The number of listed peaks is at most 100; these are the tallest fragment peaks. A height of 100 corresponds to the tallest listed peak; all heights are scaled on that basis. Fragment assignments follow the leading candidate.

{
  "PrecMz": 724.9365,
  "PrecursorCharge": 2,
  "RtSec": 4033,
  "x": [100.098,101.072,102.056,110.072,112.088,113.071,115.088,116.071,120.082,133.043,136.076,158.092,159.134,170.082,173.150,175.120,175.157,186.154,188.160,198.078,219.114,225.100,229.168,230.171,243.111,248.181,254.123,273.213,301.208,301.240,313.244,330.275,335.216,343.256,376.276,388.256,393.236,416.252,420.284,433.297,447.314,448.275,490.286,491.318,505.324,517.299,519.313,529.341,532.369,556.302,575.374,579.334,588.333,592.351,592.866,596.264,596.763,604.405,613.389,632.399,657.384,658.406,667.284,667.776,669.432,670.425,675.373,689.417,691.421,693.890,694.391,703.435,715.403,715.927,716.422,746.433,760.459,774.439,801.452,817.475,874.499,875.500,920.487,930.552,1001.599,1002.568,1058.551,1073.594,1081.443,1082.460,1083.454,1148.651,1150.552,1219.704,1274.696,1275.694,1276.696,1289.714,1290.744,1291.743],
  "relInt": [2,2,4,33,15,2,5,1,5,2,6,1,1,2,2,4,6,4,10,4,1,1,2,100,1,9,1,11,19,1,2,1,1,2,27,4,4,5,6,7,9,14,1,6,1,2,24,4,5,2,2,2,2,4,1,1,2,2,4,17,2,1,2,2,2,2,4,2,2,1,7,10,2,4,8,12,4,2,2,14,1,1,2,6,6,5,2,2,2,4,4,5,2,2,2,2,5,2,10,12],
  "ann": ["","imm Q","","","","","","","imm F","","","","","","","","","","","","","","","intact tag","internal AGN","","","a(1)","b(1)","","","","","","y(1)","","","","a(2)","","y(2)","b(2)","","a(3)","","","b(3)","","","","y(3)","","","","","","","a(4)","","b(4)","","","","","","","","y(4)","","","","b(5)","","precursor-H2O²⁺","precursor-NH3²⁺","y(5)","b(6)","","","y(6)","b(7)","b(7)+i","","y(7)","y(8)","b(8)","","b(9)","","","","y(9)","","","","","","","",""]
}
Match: [TMT6plex]-AFALAGNQAK[TMT6plex] (0.99)
Chemical formula: C60[13C]8H111N15[15N]2O17 | Calculated monoisotopic mass: 1447.8553 Da | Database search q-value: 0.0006 | Organism: Felis catus | Precursor neutral mass: 1447.858 Da | Termini: one end was not made by the enzyme

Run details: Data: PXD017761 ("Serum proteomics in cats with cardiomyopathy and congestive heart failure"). The sample originates from Felis catus. Sample details: material: serum. Digestion protease: trypsin. Instrument = Q Exactive.